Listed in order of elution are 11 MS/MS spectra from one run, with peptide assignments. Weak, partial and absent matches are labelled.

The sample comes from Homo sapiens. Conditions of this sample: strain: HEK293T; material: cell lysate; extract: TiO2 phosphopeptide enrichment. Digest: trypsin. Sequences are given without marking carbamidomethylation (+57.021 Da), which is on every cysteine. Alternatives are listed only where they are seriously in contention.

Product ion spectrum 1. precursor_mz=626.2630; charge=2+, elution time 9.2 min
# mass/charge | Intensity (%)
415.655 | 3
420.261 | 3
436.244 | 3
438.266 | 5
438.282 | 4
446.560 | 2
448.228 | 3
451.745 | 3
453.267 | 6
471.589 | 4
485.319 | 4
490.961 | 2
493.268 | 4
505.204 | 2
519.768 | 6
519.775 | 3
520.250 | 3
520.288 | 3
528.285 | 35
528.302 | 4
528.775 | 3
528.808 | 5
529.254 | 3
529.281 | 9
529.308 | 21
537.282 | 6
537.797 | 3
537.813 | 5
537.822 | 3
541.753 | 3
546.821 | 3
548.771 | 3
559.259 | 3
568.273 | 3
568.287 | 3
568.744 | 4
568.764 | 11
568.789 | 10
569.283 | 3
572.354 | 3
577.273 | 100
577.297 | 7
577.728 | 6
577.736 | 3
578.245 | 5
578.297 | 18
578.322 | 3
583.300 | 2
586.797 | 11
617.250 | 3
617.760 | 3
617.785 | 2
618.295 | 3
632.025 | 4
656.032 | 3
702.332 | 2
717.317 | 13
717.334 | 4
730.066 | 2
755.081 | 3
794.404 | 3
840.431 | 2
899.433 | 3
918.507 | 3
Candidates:
  ANS(ph)TQSRLS(ph)K [high]
Chemical formula: C43H80N16O23P2; Matched intensity: 29%; Bond coverage: 2 of 9
Fragment matches: y4 = 583.30, y7 = 899.43, y4-98 = 485.32, y5-98 = 572.35, y9-98^2 = 541.75, b8-98 = 840.43, prec-98^2 = 577.27, prec-18^2 = 617.25

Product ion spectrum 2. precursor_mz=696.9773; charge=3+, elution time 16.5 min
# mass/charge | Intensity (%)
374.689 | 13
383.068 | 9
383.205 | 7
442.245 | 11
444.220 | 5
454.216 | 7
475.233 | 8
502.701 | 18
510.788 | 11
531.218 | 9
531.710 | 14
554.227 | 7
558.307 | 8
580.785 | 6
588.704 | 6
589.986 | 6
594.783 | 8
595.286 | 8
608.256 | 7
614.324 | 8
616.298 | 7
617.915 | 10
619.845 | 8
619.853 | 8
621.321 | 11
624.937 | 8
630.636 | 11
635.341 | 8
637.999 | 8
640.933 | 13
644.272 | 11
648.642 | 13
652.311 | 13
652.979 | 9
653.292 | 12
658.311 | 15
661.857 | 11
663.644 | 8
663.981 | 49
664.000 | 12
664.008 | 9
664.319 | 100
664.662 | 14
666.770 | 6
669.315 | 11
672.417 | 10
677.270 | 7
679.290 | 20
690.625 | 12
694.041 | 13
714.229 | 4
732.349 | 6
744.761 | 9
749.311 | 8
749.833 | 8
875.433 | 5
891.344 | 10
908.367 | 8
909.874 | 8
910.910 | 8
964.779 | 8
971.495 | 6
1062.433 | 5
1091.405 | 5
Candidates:
  TGSRPSS(ph)HGGGGPAAAEEEVR [very low]
  TGSRPS(ph)SHGGGGPAAAEEEVR [very low]
  TGS(ph)RPSSHGGGGPAAAEEEVR [very low]
  T(ph)GSRPSSHGGGGPAAAEEEVR [very low]
Same sequence; the site is what is uncertain.
Fragment matches, assuming the first: y6 = 732.35, y9 = 971.50, b10^2 = 502.70, b11^2 = 531.22, b13^2 = 608.26, b15^2 = 679.29, b19^2 = 908.37, b14-98^2 = 594.78, prec-98^3 = 664.32, b14-98^2 isotope = 595.29

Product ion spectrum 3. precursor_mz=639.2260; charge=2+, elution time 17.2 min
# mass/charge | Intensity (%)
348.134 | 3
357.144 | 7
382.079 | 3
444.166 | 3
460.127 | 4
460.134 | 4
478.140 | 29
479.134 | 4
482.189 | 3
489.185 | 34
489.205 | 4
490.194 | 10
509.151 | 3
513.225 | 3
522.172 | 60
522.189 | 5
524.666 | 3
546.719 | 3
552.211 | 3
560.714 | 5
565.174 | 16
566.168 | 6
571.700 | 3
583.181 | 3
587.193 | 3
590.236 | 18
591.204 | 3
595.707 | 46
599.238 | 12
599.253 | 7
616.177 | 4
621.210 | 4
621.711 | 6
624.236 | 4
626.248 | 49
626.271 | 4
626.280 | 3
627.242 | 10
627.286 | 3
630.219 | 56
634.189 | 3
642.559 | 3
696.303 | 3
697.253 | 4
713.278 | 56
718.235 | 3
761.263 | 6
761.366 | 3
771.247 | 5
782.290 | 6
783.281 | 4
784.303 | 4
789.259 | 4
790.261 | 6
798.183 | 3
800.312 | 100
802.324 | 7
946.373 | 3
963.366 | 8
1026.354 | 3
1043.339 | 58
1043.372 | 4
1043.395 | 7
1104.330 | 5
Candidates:
  SFY(ph)SSHY(ph)AR [very high]
Chemical formula: C51H70N14O21P2; Matched intensity: 74%; Bond coverage: 6 of 8
Fragment matches: y3 = 489.19, y4 = 626.25, y5 = 713.28, y5^2 = 357.14, y6 = 800.31, y7 = 1043.34, y7^2 = 522.17, y8^2 = 595.71, b3 = 478.14, b4 = 565.17, b6 = 789.26, y5-18^2 = 348.13, y6-18 = 782.29, y6-17 = 783.28, y8-17^2 = 587.19, b3-18 = 460.13, b5-18 = 634.19, b6-18 = 771.25, a6 = 761.26, prec-98^2 = 590.24, prec-18^2 = 630.22

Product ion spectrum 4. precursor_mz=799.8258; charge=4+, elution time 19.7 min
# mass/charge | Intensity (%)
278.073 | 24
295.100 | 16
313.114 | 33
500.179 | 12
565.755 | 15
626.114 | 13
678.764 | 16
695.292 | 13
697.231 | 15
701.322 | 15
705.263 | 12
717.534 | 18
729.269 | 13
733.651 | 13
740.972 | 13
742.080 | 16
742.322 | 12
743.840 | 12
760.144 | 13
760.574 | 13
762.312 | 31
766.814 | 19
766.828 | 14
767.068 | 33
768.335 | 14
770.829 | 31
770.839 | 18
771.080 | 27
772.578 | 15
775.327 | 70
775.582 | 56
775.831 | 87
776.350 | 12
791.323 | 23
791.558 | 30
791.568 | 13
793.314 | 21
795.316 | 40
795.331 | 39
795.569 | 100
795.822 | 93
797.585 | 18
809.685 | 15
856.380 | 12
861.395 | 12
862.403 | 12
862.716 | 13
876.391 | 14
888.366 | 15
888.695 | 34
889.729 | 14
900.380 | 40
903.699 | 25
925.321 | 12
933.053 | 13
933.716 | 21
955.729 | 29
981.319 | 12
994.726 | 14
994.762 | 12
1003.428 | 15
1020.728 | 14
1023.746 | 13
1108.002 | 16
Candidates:
  QSNAS(ph)SDVEVEEKETS(ph)VSKEDTDHEEK [very low]
  QSNAS(ph)SDVEVEEKETSVS(ph)KEDTDHEEK [very low]
  QSNASS(ph)DVEVEEKETS(ph)VSKEDTDHEEK [very low]
  QSNASS(ph)DVEVEEKETSVS(ph)KEDTDHEEK [very low]
Same sequence; the site is what is uncertain.
Fragment matches, assuming the first: y9^2 = 565.76, y18^3 = 733.65, y20^3 = 809.69, b20^3 = 775.33, y13-98^2 = 743.84, b3-17 = 313.11, b9-98 = 900.38, b9-17 = 981.32, prec-18^4 = 795.32, prec-17^4 = 795.57, prec-17^4 isotope = 795.82

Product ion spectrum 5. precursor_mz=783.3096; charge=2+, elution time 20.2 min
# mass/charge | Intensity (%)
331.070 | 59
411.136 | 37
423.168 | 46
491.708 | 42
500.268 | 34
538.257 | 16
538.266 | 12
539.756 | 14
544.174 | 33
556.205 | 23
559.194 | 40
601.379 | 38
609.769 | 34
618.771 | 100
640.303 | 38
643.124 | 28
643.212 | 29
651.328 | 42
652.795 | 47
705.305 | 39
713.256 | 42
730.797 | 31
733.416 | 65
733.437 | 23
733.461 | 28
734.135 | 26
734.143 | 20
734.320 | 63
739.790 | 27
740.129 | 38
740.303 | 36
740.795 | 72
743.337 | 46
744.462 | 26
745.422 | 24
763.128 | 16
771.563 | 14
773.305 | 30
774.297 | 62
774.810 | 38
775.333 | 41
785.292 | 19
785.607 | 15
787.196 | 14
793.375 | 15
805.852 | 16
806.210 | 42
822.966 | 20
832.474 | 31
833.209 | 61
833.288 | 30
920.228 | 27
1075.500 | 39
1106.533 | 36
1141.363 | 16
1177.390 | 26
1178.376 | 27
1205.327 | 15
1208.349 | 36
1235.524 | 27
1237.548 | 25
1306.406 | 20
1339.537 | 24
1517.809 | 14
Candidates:
  SY(ph)CY(ph)VSKEELK [very high]
Chemical formula: C62H98N14O27P2S; Matched intensity: 29%; Bond coverage: 8 of 10
Fragment matches: y6 = 733.42, y7 = 832.47, y8 = 1075.50, y8^2 = 538.26, y9 = 1235.52, y10^2 = 739.79, b2 = 331.07, b4 = 734.14, b5 = 833.21, b6 = 920.23, b8 = 1177.39, b9 = 1306.41, y4-18 = 500.27, y9-17^2 = 609.77, prec-98^2 = 734.32, prec-18^2 = 774.30

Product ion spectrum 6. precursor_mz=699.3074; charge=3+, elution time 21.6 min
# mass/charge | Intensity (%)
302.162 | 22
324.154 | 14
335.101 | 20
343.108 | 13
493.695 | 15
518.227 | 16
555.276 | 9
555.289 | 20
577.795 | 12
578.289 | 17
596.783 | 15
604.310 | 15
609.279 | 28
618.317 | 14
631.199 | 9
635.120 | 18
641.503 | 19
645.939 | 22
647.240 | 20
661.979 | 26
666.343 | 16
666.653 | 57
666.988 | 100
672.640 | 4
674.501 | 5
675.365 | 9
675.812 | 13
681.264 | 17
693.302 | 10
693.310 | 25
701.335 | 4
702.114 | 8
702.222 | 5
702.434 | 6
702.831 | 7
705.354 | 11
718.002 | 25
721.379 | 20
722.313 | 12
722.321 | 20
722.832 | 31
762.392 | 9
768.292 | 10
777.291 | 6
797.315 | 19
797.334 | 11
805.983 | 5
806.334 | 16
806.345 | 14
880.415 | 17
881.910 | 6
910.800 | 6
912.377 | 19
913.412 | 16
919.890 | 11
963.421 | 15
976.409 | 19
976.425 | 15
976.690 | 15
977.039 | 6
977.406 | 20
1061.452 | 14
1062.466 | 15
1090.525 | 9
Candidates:
  SRIES(ph)PERTDVY(ph)VEQK [low]
  S(ph)RIESPERTDVY(ph)VEQK [very low]
  SRIES(ph)PERT(ph)DVYVEQK [very low]
Same sequence; the site is what is uncertain.
Fragment matches, assuming the first: y8 = 1061.45, y9^2 = 609.28, y11^2 = 722.32, b8^2 = 518.23, b11^2 = 675.81, b12^2 = 797.32, b5-98 = 555.29, prec-98^3 = 666.65, prec-18^3 = 693.30, prec-98^3 isotope = 666.99

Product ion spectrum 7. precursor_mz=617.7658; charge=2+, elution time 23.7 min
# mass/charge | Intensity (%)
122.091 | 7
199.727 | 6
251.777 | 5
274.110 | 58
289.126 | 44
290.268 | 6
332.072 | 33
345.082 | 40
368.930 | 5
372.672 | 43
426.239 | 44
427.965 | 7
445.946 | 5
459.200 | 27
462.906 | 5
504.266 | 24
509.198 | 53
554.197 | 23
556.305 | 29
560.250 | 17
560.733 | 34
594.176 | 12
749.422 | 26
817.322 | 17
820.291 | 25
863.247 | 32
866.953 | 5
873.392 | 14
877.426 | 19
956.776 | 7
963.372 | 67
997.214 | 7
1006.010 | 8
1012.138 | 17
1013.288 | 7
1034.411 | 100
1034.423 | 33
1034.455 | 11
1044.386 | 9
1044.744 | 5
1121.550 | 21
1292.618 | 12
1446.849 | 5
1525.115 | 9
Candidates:
  LSADTY(ph)EDLK [high]
Chemical formula: C50H80N11O23P; Matched intensity: 25%; Bond coverage: 3 of 9
Fragment matches: y4 = 504.27, y7 = 963.37, y8 = 1034.41, y8-17^2 = 509.20

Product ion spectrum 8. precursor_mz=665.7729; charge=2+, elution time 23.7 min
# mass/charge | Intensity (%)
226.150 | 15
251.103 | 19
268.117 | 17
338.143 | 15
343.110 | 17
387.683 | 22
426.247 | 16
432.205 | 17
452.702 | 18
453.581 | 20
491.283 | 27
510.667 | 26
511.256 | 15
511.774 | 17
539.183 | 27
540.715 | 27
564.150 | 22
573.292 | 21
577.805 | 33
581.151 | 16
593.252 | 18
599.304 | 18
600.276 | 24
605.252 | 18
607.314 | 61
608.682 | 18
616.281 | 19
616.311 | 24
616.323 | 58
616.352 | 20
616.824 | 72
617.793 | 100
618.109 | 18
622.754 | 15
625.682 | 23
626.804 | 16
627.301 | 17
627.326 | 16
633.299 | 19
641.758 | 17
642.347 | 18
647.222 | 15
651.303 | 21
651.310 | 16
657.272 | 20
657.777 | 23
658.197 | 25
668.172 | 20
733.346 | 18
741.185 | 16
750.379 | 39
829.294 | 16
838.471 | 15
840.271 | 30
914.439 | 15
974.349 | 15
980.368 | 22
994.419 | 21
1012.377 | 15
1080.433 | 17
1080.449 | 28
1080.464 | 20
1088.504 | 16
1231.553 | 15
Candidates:
  SYS(ph)YVCGISSK [low]
  SYSY(ph)VCGISSK [low]
Same sequence; the site is what is uncertain.
Fragment matches, assuming the first: y5 = 491.28, y6 = 651.31, y7 = 750.38, y9 = 1080.45, y9^2 = 540.72, b2 = 251.10, b6 = 840.27, y6-18 = 633.30, y7-17 = 733.35, prec-17^2 = 657.27, prec-17^2 isotope = 657.78

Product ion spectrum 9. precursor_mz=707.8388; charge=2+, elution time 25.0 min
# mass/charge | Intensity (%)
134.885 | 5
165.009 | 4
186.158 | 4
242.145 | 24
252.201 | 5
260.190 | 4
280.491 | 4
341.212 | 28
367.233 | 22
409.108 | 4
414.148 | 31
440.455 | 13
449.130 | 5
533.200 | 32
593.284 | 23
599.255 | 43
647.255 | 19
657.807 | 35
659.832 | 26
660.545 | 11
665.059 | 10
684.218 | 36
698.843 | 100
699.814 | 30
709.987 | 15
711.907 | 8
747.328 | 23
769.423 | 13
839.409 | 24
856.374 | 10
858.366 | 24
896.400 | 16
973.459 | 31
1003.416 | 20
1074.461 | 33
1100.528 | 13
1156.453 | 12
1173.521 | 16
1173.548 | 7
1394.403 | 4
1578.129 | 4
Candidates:
  QLVAEQVTY(ph)QR [high]
Chemical formula: C58H96N17O22P; Matched intensity: 32%; Bond coverage: 4 of 10
Fragment matches: y4 = 647.26, y7 = 1003.42, y8 = 1074.46, y9 = 1173.52, b2 = 242.15, b3 = 341.21, y6-18 = 856.37, prec-18^2 = 698.84

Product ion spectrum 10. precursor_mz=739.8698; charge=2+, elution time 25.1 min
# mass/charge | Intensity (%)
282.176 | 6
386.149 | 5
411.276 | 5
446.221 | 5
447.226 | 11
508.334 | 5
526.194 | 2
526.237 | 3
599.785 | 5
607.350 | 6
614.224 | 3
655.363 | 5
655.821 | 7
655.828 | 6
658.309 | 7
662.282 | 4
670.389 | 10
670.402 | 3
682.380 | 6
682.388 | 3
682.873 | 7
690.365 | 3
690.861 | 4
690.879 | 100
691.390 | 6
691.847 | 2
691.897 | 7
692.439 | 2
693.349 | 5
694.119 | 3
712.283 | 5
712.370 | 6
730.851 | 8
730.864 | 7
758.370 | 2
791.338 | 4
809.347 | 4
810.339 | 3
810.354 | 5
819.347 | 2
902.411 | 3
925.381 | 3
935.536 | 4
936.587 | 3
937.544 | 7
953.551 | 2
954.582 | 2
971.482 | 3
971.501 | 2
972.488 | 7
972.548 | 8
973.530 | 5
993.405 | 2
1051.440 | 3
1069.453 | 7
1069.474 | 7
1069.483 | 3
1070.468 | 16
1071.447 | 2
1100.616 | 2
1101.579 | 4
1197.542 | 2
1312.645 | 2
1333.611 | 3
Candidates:
  APLKPYPVS(ph)PSDK [moderate]
  APLKPYPVSPS(ph)DK [very low]
Same sequence; the site is what is uncertain.
Fragment matches, assuming the first: y4 = 446.22, y6 = 712.28, y7 = 809.35, y9 = 1069.45, y10 = 1197.54, y11^2 = 655.82, b3 = 282.18, b6 = 670.39, y7-18 = 791.34, y9-98 = 971.48, y9-18 = 1051.44, y12-98^2 = 655.36, b9-98 = 935.54, b12-17^2 = 658.31, prec-98^2 = 690.88, prec-18^2 = 730.86

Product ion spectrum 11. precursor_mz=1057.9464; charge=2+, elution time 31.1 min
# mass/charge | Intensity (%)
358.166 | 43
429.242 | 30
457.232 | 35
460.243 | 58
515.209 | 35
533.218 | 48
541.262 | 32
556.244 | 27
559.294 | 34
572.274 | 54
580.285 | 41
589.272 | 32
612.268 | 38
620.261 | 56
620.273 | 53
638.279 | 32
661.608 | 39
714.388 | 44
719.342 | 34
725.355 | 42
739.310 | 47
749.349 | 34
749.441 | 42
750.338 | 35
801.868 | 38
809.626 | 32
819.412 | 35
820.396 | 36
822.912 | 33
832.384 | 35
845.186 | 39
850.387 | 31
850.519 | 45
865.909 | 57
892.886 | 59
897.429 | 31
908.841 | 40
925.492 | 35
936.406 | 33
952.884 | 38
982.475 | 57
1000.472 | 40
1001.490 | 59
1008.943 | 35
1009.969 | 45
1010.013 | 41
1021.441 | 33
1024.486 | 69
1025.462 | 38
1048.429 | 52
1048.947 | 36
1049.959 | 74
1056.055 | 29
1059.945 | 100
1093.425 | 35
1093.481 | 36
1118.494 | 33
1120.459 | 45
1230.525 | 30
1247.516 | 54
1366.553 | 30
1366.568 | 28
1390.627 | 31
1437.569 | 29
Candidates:
  GSEGYLAATY(ph)PTVGQTS(ph)PR [very low]
  GSEGYLAATY(ph)PT(ph)VGQTSPR [very low]
  GSEGYLAAT(ph)YPTVGQTS(ph)PR [very low]
  GSEGYLAAT(ph)YPT(ph)VGQTSPR [very low]
Same sequence; the site is what is uncertain.
Fragment matches, assuming the first: y11 = 1366.55, y12 = 1437.57, y15^2 = 892.89, b8 = 749.35, b9 = 850.39, b10 = 1093.43, b6-18 = 589.27, b9-18 = 832.38, prec-98^2 = 1008.94, prec-18^2 = 1048.95